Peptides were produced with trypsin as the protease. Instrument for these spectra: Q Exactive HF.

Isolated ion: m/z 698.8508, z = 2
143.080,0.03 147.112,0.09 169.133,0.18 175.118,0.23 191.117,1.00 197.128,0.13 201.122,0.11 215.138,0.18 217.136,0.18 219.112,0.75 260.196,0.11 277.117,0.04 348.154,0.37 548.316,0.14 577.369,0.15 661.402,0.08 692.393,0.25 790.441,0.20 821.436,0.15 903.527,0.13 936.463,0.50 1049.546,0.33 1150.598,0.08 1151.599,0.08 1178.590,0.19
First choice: AFEIDEDGFLLK (confidence 0.99)
Calculated monoisotopic mass: 1395.6922 Da
Precursor error: -3.7 ppm
Share of listed intensity explained: 69%
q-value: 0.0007
Peak assignments: y1 147.112, a2 191.117, b2 219.112, y2 260.196, internal FE 277.117, b3 348.154, y5 577.369, y6 692.393, y7 821.436, y8 936.463, y9 1049.546, y10 1178.590